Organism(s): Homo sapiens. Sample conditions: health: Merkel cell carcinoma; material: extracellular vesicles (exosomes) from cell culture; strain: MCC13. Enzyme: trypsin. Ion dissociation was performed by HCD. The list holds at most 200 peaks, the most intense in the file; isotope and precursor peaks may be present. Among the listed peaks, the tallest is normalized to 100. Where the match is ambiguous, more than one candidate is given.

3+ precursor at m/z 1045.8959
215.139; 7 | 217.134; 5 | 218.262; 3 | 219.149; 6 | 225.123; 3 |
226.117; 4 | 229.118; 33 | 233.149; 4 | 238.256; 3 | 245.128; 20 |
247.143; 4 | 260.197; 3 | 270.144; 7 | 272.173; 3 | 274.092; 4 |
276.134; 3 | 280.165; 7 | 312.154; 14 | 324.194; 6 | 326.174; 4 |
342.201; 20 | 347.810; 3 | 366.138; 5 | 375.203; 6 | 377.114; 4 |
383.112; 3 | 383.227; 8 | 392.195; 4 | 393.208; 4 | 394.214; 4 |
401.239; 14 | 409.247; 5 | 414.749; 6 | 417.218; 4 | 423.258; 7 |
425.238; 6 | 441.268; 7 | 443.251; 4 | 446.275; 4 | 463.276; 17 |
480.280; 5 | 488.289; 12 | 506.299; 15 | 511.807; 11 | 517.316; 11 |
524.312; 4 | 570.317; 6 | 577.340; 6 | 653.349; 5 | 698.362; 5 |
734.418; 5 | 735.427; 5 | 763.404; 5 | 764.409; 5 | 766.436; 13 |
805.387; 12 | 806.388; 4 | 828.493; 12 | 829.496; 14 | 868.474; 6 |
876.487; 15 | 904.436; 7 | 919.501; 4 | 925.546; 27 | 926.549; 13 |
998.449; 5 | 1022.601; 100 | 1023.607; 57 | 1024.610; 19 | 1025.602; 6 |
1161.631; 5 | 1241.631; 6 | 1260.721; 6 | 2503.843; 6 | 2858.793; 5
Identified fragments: 260.197 (y2+), 446.275 (y3+), 517.316 (y4+), 828.493 (y7+), 414.749 (y7++), 925.546 (y8+), 463.276 (y8++), 1022.601 (y9+), 511.807 (y9++), 229.118 (b2+), 342.201 (b3+), 441.268 (b4+), 570.317 (b5+), 324.194 (b3-H2O+), 423.258 (b4-H2O+), 653.349 (b6-H2O+), 766.436 (b7-H2O+), 215.139 (int TI), 377.114 (int TC[Carbamidomethyl]D), 383.227 (int PTIA), 443.251 (int IVET), 480.280 (int PPTIA), 506.299 (int PPPTI), 926.549 (y8+ M+1), 1023.607 (y9+ M+1), 1024.610 (y9+ M+2)
Peptide call: EVIVETISNPVTLTC[Carbamidomethyl]DATGIPPPTIAWLK
Posterior probability: 90%
Formula: C142H231N33O44S; Monoisotopic mass: 3134.6573 Da; Precursor mass error: +2.7 ppm; Explained intensity: 58%; Protein match: Hemicentin-1 (HMCN1, Q96RW7); Protein positions: 3159-3187; Species: Homo sapiens; Order taken from the database: E1-V2, T6-I20, P23-I25, L28-K29